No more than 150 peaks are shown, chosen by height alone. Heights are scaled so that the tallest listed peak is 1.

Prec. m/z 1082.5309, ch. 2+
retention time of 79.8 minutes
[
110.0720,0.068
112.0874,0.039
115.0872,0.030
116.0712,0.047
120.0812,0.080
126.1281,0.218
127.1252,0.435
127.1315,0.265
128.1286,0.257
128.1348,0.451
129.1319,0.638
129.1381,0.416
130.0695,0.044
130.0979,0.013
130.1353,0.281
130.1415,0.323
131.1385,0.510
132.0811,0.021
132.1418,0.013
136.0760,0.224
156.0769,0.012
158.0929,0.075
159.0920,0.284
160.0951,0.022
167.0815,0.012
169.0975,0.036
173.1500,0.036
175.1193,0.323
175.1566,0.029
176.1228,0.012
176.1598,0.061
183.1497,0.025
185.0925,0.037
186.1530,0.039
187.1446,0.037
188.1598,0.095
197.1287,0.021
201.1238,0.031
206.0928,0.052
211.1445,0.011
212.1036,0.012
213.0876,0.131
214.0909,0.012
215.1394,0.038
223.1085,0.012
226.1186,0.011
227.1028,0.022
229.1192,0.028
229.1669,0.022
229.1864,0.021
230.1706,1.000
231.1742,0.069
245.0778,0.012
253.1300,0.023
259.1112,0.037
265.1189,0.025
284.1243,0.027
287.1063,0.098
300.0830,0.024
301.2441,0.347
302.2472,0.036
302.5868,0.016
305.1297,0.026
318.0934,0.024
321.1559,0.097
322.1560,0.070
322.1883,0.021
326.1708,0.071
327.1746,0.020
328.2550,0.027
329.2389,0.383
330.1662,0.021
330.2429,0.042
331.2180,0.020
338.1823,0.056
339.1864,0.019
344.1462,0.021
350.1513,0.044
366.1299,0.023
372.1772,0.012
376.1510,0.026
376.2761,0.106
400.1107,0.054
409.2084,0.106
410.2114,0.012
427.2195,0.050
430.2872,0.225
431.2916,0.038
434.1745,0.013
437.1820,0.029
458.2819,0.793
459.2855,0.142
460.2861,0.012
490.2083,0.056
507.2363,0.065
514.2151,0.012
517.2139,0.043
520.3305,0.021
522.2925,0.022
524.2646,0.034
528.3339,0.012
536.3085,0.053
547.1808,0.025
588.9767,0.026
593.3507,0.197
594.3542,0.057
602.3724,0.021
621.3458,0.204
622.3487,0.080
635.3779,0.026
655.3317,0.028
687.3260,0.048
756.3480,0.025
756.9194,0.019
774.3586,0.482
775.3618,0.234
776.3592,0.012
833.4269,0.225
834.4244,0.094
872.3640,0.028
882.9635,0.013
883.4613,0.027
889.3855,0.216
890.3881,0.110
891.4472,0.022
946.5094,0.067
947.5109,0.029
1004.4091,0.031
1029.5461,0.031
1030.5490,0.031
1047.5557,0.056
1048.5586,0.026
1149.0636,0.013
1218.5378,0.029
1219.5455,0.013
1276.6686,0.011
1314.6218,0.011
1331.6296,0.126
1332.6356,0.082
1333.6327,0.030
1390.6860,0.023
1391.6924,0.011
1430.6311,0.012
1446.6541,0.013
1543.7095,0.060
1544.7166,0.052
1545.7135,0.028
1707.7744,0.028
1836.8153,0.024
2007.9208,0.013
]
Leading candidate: (tmt)-VEYPDLTIDDSYWYR [0.99]
Modified residues: a TMT 6/10/11-plex tag on the N-terminus
Monoisotopic mass: 2163.0363 Da
Mass error: +5.0 ppm
Protein: Laminin subunit alpha-2 (Lama2, Q60675)
Residues: 2213-2227
Protein's organism: Mus musculus
Observed mass: 2163.047 Da
Ion assignments: 175.1193 [y1] | 338.1823 [y2] | 524.2646 [y3] | 687.3260 [y4] | 774.3586 [y5] | 889.3855 [y6] | 1004.4091 [y7] | 1218.5378 [y9] | 1331.6296 [y10] | 1446.6541 [y11] | 1543.7095 [y12] | 329.2389 [b1] | 458.2819 [b2] | 621.3458 [b3] | 833.4269 [b5] | 946.5094 [b6] | 1047.5557 [b7] | 1390.6860 [b10] | 158.0929 [y1-17] | 321.1559 [y2-17] | 507.2363 [y3-17] | 756.3480 [y5-18] | 872.3640 [y6-17] | 1029.5461 [b7-18] | 301.2441 [a1] | 430.2872 [a2] | 593.3507 [a3] | 185.0925 [int(PD-28)] | 187.1446 [int(LT-28)] | 197.1287 [int(LT-18)] | 201.1238 [int(DL-28)] | 213.0876 [int(PD)] | 215.1394 [int(LT)] | 229.1192 [int(DL)] | 300.0830 [int(DDS-18)] | 318.0934 [int(DDS)] | 322.1560 [int(YW-28)] | 326.1708 [int(PDL)] | 330.1662 [int(DLT)] | 344.1462 [int(IDD)] | 350.1513 [int(YW)] | 366.1299 [int(DSY)] | 376.1510 [int(YPD)] | 427.2195 [int(PDLT)] | 437.1820 [int(SYW)] | 655.3317 [int(PDLTID)] | 112.0874 [Imm-R-17] | 136.0760 [Imm-Y] | 159.0920 [Imm-W] | 230.1706 [tag ion] | 126.1281 [reporter ion] | 127.1252 [reporter ion] | 127.1315 [reporter ion] | 128.1286 [reporter ion] | 128.1348 [reporter ion] | 129.1319 [reporter ion] | 129.1381 [reporter ion] | 130.1353 [reporter ion] | 130.1415 [reporter ion] | 131.1385 [reporter ion] | 132.1418 [reporter ion+i] | 160.0951 [Imm-W+i] | 176.1228 [y1+i] | 214.0909 [int(PD)+i] | 231.1742 [tag ion+i] | 302.2472 [a1+i] | 327.1746 [int(PDL)+i] | 330.2429 [b1+i] | 339.1864 [y2+i] | 431.2916 [a2+i] | 459.2855 [b2+i] | 460.2861 [b2+2i] | 594.3542 [a3+i] | 622.3487 [b3+i] | 775.3618 [y5+i] | 776.3592 [y5+2i] | 834.4244 [b5+i] | 890.3881 [y6+i] | 947.5109 [b6+i] | 1030.5490 [b7-18+i] | 1048.5586 [b7+i] | 1219.5455 [y9+i] | 1332.6356 [y10+i] | 1333.6327 [y10+2i] | 1391.6924 [b10+i] | 1544.7166 [y12+i] | 1545.7135 [y12+2i]

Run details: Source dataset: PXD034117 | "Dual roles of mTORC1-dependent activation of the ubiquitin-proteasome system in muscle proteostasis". Derived from Mus musculus. Conditions of this sample: material: skeletal muscle. Proteins were digested with trypsin. Instrument of acquisition: Q Exactive HF.